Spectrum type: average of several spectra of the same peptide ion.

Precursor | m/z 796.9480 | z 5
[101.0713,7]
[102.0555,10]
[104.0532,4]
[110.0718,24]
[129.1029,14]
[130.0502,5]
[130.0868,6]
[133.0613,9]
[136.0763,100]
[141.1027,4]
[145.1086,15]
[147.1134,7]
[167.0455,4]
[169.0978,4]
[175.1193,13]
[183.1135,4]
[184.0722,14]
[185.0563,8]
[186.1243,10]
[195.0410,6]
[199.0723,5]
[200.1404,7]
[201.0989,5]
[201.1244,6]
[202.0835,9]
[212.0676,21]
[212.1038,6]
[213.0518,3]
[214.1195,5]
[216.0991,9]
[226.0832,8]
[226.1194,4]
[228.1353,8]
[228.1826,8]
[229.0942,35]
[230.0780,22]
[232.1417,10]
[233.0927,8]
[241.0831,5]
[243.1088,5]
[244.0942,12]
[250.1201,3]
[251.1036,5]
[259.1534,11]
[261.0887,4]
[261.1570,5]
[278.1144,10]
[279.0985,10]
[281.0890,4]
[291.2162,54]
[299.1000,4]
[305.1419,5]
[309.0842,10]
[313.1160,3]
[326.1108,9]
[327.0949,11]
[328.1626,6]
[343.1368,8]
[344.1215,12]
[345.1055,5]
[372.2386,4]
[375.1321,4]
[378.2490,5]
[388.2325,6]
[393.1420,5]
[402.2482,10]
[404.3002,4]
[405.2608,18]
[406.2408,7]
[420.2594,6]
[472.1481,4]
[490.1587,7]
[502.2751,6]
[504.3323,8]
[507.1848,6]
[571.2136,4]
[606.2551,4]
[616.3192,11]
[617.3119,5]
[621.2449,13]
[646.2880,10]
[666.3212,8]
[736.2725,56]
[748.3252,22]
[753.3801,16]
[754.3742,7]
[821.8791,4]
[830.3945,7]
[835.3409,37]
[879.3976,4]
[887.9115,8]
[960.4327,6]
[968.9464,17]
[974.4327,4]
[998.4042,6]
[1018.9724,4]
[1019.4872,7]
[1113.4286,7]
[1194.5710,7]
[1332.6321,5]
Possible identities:
* (itraq4)-C(cam)SNDDVYDNNVYNNNVYDNNVHNNNVHNNNVR [highly likely]
PTMs: an iTRAQ 4-plex tag on the N-terminus and carbamidomethylation on C1 | Molecular formula: C159[13C]3H238N55[15N]O61S | Calculated monoisotopic mass: 3979.7035 Da | Matched intensity: 40%
Identified fragments: immonium H = 110.0718, immonium Y = 136.0763, intact tag = 145.1086, y1 = 175.1193, b1 = 305.1419, internal NNV = 328.1626, internal NNN = 343.1368, internal DNN = 344.1215, internal NDD = 345.1055, y3 = 388.2325, internal YDN = 393.1420, y4 = 502.2751, internal YDNN = 507.1848, y5 = 616.3192, y5 iso1 = 617.3119, b4 = 621.2449, y11++ = 666.3212, b5 = 736.2725, y6 = 753.3801, y6 iso1 = 754.3742, b6 = 835.3409, y16-NH3++ = 960.4327, y16++ = 968.9464, b7 = 998.4042, b8 = 1113.4286, y10 = 1194.5710

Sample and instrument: Organism(s): Plasmodium falciparum. Fragmentation technique: HCD.